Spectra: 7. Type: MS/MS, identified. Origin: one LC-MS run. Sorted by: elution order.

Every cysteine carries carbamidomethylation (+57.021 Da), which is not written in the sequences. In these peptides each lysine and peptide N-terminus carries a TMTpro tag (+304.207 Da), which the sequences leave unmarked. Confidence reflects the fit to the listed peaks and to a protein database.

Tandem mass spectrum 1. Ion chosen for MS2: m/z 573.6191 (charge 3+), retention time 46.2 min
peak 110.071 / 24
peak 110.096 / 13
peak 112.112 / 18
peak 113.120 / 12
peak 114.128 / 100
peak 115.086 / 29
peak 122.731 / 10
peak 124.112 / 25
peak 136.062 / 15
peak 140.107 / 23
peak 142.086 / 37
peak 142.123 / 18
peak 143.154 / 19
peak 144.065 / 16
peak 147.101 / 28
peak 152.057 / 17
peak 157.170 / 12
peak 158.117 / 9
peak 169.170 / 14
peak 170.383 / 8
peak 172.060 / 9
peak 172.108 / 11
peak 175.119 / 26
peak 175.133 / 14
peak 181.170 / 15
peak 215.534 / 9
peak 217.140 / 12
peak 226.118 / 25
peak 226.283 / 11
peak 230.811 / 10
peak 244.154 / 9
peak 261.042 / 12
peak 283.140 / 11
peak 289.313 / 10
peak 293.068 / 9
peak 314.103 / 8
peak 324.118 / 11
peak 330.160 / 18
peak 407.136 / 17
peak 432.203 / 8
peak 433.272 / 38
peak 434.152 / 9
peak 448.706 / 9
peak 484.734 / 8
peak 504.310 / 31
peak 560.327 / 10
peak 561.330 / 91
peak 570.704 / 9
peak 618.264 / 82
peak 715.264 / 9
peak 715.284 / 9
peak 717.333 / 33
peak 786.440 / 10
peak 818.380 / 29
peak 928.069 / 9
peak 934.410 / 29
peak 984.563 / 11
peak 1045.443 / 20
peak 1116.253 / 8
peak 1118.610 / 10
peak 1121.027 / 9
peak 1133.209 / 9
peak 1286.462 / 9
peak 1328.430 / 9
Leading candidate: QAGPQDTVVY(+79.97)TR, high, 99%
Elemental formula: C65[13C]7H117N18[15N]2O26P
Calculated monoisotopic mass: 1717.8361 Da
Intensity explained: 31%
From protein: Sciellin (SCEL, O95171)
Stretches of unproven order: P4-Q5, V9-T11
Peak identities:
* 175.119 = y1
* 618.264 = y4
* 717.333 = y5
* 818.380 = y6
* 433.272 = b1
* 504.310 = b2
* 561.330 = b3
* 786.440 = b5
* 226.118 = internal-AGP
* 283.140 = internal-GPQ

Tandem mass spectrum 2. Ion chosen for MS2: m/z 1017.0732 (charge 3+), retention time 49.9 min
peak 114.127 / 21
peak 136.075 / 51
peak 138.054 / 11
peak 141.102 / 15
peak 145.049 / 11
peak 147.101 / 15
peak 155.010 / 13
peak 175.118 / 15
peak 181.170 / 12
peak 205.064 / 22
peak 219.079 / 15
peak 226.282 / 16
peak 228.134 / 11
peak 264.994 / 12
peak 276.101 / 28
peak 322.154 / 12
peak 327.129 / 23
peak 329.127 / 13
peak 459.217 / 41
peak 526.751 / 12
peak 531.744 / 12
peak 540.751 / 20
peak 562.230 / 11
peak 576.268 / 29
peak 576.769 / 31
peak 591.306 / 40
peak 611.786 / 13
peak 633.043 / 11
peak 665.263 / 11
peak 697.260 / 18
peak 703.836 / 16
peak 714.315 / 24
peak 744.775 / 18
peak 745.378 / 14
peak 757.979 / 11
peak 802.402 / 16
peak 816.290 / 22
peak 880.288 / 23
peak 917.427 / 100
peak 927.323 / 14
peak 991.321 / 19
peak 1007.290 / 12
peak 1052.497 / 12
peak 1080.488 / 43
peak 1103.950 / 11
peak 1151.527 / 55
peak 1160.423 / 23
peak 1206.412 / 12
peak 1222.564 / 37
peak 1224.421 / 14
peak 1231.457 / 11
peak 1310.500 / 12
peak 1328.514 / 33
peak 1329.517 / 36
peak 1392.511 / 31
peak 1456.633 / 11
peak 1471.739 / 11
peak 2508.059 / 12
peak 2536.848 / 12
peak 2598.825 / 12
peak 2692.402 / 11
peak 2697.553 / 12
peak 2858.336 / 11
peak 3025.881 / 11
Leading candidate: DGGGPGGDYAAM(+15.99)GACPASEQGY(+79.97)EEM(+15.99)R, fairly high, 90%
Elemental formula: C114[13C]7H183N32[15N]2O50PS3
Calculated monoisotopic mass: 3048.1898 Da
Intensity explained: 54%
From protein: Receptor tyrosine-protein kinase erbB-3 (ERBB3, P21860)
Stretches of unproven order: D1-G4, P5-G6, M12-C15, P16-A17, S18-Q20, G21-E24
Peak identities:
* 175.118 = y1
* 322.154 = y2
* 880.288 = y6
* 1224.421 = y9
* 1392.511 = y11
* 591.306 = b4
* 745.378 = b6
* 802.402 = b7
* 917.427 = b8
* 1080.488 = b9
* 1151.527 = b10
* 1222.564 = b11
* 562.230 = y4-H2O
* 816.290 = y6-CH4SO
* 991.321 = y7-NH3
* 1160.423 = y9-CH4SO
* 1206.412 = y9-H2O
* 1231.457 = y10-CH4SO
* 1328.514 = y11-CH4SO
* 1052.497 = a9
* 276.101 = internal-AM(+15.99)G
* 327.129 = internal-PGGD
* 329.127 = internal-ACP
* 136.075 = imm Y
* 1329.517 = y11-CH4SO iso1

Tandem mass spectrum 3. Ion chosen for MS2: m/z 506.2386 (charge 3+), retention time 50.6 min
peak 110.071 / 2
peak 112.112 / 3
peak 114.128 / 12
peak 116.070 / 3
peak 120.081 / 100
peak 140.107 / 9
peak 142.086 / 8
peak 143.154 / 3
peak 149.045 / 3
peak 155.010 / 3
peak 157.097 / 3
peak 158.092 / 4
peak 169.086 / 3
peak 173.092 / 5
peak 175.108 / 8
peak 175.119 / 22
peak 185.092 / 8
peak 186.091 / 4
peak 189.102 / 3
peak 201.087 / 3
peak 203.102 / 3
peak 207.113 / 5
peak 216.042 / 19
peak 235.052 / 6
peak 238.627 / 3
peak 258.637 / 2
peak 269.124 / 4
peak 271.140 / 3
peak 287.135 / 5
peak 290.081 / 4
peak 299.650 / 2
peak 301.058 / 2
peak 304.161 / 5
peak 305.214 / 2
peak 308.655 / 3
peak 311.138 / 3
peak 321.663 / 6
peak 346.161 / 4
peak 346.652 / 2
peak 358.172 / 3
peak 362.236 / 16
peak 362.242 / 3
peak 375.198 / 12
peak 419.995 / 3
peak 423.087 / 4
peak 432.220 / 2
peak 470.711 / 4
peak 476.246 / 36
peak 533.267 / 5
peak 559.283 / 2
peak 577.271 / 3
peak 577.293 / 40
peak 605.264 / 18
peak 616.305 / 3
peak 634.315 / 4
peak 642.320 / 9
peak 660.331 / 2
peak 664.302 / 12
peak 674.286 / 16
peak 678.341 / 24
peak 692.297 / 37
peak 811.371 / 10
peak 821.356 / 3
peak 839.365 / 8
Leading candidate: GY(+79.97)SFTTTAER, high, 99%
Elemental formula: C57[13C]7H99N14[15N]2O24P
Calculated monoisotopic mass: 1515.6931 Da
Intensity explained: 75%
Stretches of unproven order: none
Peak identities:
* 175.119 = y1
* 304.161 = y2
* 375.198 = y3
* 476.246 = y4
* 238.627 = y4++
* 577.293 = y5
* 678.341 = y6
* 362.236 = b1
* 605.264 = b2
* 692.297 = b3
* 839.365 = b4
* 158.092 = y1-NH3
* 287.135 = y2-NH3
* 358.172 = y3-NH3
* 559.283 = y5-H2O
* 660.331 = y6-H2O
* 674.286 = b3-H2O
* 821.356 = b4-H2O
* 577.271 = a2
* 664.302 = a3
* 811.371 = a4
* 173.092 = internal-TA
* 175.108 = internal-TT-CO
* 185.092 = internal-TT-H2O
* 201.087 = internal-AE
* 203.102 = internal-TT
* 120.081 = imm F
* 216.042 = imm Y(ph)
* 305.214 = cleaved tag

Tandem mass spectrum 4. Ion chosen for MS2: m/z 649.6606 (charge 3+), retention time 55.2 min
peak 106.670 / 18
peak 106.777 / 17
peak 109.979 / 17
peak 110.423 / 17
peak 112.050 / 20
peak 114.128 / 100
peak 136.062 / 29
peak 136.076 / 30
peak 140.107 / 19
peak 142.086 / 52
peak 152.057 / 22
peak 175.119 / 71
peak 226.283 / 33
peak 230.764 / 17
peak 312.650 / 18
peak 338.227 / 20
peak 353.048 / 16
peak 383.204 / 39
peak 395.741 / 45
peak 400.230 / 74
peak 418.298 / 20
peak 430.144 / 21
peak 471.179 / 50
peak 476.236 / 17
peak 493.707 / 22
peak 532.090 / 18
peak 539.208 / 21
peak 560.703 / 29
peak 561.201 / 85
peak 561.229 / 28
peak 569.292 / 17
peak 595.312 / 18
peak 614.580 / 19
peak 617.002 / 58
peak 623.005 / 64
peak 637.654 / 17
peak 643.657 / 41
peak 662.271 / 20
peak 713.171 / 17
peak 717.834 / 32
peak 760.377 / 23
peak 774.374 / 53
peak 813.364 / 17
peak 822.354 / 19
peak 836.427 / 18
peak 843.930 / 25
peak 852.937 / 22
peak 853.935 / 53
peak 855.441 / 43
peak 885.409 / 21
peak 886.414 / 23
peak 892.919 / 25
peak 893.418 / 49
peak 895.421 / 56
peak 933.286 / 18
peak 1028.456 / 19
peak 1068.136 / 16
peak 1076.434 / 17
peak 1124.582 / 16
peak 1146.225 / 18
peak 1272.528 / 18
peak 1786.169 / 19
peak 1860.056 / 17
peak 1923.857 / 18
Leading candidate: LTRDETNY(+79.97)GIPQR, high, 99%
Elemental formula: C74[13C]7H133N22[15N]2O29P
Calculated monoisotopic mass: 1945.9583 Da
Intensity explained: 28%
From protein: Small ribosomal subunit protein RACK1 (RACK1, P63244)
Stretches of unproven order: T2-R3, T6-N7, Y8-G9, P11-Q12
Peak identities:
* 175.119 = y1
* 400.230 = y3
* 813.364 = y6
* 1028.456 = y8
* 1272.528 = y10
* 418.298 = b1
* 338.227 = b3++
* 395.741 = b4++
* 717.834 = b9++
* 774.374 = b10++
* 383.204 = y3-NH3
* 617.002 = parent-H3PO4+++
* 643.657 = parent-H2O+++
* 136.076 = imm Y

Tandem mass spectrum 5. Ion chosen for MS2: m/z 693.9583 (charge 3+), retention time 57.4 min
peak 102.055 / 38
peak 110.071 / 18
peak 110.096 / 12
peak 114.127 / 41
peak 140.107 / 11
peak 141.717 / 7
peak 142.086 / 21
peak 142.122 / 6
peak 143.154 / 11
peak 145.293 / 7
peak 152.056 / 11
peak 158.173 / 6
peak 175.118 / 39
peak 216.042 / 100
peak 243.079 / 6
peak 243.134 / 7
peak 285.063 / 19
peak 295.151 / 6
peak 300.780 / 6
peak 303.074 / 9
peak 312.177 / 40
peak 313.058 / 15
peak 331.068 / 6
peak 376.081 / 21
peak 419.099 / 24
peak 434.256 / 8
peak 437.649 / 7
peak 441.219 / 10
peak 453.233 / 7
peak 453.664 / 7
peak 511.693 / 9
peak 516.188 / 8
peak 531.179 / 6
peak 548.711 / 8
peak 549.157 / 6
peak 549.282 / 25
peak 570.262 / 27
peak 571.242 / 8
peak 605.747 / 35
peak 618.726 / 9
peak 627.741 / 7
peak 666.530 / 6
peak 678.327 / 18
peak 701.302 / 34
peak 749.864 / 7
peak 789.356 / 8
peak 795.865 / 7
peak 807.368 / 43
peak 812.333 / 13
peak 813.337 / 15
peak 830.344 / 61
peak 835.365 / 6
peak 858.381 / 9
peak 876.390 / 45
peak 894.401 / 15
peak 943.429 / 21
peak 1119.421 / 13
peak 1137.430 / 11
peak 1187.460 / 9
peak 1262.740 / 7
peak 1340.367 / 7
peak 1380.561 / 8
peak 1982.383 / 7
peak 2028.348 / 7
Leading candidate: EDEESY(+79.97)IEMEEHR, high, 99%
Elemental formula: C77[13C]7H128N19[15N]2O36PS
Calculated monoisotopic mass: 2078.8465 Da
Intensity explained: 60%
From protein: GRB2-associated-binding protein 3 (GAB3, Q8WWW8)
Stretches of unproven order: none
Peak identities:
* 175.118 = y1
* 312.177 = y2
* 441.219 = y3
* 570.262 = y4
* 701.302 = y5
* 830.344 = y6
* 943.429 = y7
* 434.256 = b1
* 549.282 = b2
* 678.327 = b3
* 807.368 = b4
* 894.401 = b5
* 1137.430 = b6
* 295.151 = y2-NH3
* 812.333 = y6-H2O
* 789.356 = b4-H2O
* 876.390 = b5-H2O
* 1119.421 = b6-H2O
* 243.134 = internal-IE
* 303.074 = internal-SY(+79.97)-CO
* 313.058 = internal-SY(+79.97)-H2O
* 331.068 = internal-SY(+79.97)
* 102.055 = imm E
* 110.071 = imm H
* 216.042 = imm Y(ph)

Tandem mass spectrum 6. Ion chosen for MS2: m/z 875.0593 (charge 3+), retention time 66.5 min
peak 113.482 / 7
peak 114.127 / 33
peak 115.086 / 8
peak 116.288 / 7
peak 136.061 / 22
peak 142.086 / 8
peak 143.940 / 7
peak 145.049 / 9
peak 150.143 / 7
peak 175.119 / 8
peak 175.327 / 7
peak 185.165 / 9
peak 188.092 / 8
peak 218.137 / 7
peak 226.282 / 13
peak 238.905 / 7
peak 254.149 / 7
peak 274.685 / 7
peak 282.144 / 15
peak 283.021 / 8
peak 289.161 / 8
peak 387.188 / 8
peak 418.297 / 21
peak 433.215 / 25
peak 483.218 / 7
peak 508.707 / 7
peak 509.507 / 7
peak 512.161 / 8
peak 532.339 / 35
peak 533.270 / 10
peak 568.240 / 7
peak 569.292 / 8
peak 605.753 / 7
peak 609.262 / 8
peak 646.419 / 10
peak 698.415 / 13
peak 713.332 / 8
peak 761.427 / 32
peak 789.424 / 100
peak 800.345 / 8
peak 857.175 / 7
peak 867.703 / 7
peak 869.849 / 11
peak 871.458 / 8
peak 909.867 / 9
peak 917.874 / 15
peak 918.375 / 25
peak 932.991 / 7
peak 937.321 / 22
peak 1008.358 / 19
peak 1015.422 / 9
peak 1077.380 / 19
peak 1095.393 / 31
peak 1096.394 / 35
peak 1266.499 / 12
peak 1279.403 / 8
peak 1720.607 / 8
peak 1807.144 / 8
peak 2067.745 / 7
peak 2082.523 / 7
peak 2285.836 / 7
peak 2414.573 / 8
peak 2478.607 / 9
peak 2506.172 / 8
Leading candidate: LGGPCPPSSNSGISATCY(+79.97)GSGGR, fairly high, 90%
Elemental formula: C98[13C]7H169N30[15N]2O40PS2
Calculated monoisotopic mass: 2622.1528 Da
Intensity explained: 49%
From protein: Protein TMEPAI (PMEPA1, Q969W9)
Stretches of unproven order: P4-C5, P6-I13, T16-Y18, G19-S20
Peak identities:
* 175.119 = y1
* 289.161 = y3
* 433.215 = y5
* 937.321 = y8
* 1008.358 = y9
* 1095.393 = y10
* 917.874 = y18++
* 418.297 = b1
* 532.339 = b3
* 789.424 = b5
* 1077.380 = y10-H2O
* 761.427 = a5
* 282.144 = internal-PPS
* 483.218 = internal-PPSSN
* 918.375 = y18++ iso1
* 1096.394 = y10 iso1

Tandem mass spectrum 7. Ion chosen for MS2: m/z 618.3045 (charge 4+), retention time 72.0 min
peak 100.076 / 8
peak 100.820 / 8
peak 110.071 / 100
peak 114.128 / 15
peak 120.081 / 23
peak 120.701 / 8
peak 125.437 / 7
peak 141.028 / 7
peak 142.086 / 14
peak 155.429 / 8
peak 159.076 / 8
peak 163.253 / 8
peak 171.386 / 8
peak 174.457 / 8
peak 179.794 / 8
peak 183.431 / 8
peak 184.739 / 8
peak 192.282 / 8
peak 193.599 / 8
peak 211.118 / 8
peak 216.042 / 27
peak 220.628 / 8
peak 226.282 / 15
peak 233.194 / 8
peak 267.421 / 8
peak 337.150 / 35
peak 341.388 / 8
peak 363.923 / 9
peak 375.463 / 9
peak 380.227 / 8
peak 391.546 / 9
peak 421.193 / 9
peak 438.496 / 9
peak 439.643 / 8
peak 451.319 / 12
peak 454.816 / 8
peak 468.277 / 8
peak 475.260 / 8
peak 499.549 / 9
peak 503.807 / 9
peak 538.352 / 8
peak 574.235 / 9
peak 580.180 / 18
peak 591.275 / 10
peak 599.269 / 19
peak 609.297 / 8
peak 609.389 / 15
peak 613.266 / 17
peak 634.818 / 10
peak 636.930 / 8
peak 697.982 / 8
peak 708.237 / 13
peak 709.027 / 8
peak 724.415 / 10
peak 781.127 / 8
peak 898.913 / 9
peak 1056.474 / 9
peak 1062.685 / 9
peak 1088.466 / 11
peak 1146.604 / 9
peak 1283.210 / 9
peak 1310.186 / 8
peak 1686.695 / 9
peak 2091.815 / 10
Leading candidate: YTEFY(+79.97)HVPTHSDASK, high, 98%
Elemental formula: C97[13C]14H163N22[15N]4O35P
Calculated monoisotopic mass: 2469.1863 Da
Intensity explained: 32%
From protein: PDZ and LIM domain protein 5 (PDLIM5, Q96HC4)
Stretches of unproven order: T2-Y5, P8-S11
Peak identities:
* 451.319 = y1
* 538.352 = y2
* 609.389 = y3
* 724.415 = y4
* 1146.604 = y8
* 468.277 = b1
* 1088.466 = b5
* 613.266 = b6++
* 110.071 = imm H
* 120.081 = imm F
* 216.042 = imm Y(ph)

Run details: Organism(s): Homo sapiens. Tyrosine phosphoproteome profiling of tyrosine kinase-driven non-small cell lung cancer cell lines that are tolerant or sensitive to genotype-matched kinase inhibitors (MET, ALK, EGFR), comparing basal and inhibitor-treated phosphotyrosine signaling. Each run is one TMTpro multiplex combining several cell lines and treatment conditions for one driver kinase. Experimental condition: material: cultured cancer cells; medium: RPMI-1640 with 10% FBS; extract: phosphotyrosine peptide immunoprecipitation then Fe-NTA enrichment. The peptides come from proteins digested with trypsin. Instrument: Orbitrap Exploris 480; fragmentation: HCD.